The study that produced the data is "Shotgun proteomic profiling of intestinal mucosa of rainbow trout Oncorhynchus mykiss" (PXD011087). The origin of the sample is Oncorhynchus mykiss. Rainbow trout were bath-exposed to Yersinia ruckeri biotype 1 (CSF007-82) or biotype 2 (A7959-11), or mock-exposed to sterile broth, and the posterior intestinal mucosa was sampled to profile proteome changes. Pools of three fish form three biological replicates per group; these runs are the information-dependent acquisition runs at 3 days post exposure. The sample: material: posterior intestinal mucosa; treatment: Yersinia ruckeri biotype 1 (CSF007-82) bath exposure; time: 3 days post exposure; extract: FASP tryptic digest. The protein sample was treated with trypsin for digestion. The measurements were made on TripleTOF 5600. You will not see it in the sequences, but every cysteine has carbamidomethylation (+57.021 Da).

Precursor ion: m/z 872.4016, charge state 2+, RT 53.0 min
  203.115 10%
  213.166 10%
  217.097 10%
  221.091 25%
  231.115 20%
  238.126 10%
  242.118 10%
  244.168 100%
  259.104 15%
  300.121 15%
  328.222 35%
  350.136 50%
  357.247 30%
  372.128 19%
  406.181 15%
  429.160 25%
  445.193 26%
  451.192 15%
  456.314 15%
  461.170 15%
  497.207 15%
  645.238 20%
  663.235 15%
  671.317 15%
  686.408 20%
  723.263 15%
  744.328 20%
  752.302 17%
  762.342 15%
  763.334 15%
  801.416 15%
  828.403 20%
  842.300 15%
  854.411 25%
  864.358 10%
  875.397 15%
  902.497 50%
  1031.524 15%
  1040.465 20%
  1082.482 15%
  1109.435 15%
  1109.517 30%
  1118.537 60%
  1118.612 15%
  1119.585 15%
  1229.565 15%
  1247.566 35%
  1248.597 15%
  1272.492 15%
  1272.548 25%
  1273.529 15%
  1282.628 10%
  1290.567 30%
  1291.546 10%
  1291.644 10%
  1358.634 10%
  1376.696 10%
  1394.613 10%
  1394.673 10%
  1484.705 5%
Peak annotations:
244.17 y2
357.25 y3
456.31 y4
686.41 y6
902.50 y8
1031.52 y9
1118.54 y10
1394.67 y12
221.09 b2
350.14 b3
497.21 b4
445.19 internal-DTEV
Best hit: GYEFESETDTEVIPK [very high, 99%]
Explained intensity: 35%; Bond coverage: 10 of 14; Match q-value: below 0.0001; Neutral mass: 1742.789 Da; Residues whose order the peaks leave open: G1-Y2, T8-D9, T10-E11, P14-K15